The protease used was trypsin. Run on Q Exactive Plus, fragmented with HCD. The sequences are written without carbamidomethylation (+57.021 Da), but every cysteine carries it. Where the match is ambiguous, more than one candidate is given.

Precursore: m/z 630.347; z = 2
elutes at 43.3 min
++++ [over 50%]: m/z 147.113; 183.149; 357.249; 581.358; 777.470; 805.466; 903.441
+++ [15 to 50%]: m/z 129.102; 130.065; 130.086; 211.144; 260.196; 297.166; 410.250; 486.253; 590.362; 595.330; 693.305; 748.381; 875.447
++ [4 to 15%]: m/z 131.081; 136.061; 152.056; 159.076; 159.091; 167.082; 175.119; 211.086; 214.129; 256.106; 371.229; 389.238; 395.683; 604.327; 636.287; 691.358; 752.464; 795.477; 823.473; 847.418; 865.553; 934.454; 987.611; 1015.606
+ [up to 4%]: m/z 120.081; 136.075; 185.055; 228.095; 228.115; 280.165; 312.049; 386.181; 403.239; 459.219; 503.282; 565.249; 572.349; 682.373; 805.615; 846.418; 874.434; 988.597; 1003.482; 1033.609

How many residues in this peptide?
12 residues long.

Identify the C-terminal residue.
K = lysine.

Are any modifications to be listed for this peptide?
Yes, it bears phosphorylation on T3.

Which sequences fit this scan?
1. RGT(+79.97)IGAGPIPIK (99%)

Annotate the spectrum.
y1	147.11
y2	260.20
y3	357.25
y8	752.46
y9	865.55
b2	214.13
b5	565.25
b6	636.29
b7	693.31
b8^2	395.68
b9	903.44
y1-H2O	129.10
y1-NH3	130.09
b3-H3PO4	297.17
b4-H3PO4	410.25
b7-H3PO4	595.33
b9-H3PO4	805.47
b9-H3PO4^2	403.24
b11-H3PO4	1015.61
a9	875.45
prec-H3PO4^2	581.36
int PI-CO	183.15
int PI	211.14